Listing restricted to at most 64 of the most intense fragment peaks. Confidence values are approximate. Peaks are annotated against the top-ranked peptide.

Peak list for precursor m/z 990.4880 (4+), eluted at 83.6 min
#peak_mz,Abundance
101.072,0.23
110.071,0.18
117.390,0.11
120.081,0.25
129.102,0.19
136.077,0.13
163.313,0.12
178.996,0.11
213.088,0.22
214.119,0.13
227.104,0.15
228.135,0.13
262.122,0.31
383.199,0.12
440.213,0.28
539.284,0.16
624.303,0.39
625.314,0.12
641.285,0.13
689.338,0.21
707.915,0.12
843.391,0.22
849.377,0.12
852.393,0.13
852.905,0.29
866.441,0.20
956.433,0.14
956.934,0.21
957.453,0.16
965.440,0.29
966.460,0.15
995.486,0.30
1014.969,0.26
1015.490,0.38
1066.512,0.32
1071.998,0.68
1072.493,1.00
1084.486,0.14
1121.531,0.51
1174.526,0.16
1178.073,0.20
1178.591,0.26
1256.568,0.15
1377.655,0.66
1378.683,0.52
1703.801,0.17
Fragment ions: {"1072.493": "b18²⁺ M+1", "1071.998": "b18²⁺", "1377.655": "y12", "1121.531": "b19²⁺", "624.303": "y5", "1066.512": "y9", "995.486": "y8", "965.440": "b16²⁺", "440.213": "int. PEVN", "1014.969": "b17²⁺", "120.081": "Imm-F", "101.072": "Imm-Q", "843.391": "b14-H2O²⁺", "213.088": "int. PD", "689.338": "y12²⁺", "956.934": "b16-H2O²⁺ M+1", "1178.073": "b20²⁺", "866.441": "y7", "129.102": "y1-H2O", "110.071": "Imm-H", "1703.801": "b14", "539.284": "int. PEVNV", "227.104": "int. PE", "956.433": "b16-H2O²⁺", "852.393": "b14²⁺", "228.135": "int. VQ", "214.119": "int. VN", "136.077": "Imm-Y"}
Top candidate: EAM[Oxidation]VEFITHLHESYPEVNVIVQPDVAEEISQDFK
ID confidence: fairly confident
Elemental formula: C177H268N42O59S
Mass error: +6.2 ppm
Intensity explained: 70%
Backbone bonds with an ion: 11 of 33
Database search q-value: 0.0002
Protein: NADH kinase POS5, mitochondrial (POS5, Q06892)
Position in protein: 83-116
Order taken from the database: E1-Y14, P15-E16, V21-Q22, P23-V25, E28-I29, S30-K34

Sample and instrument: The biological source of the sample is Saccharomyces cerevisiae. Sample conditions: material: mitochondria; genotype: wild type; method: Orbitrap Exploris 480, DDA positive mode. The digestion used trypsin. Fragmentation = HCD.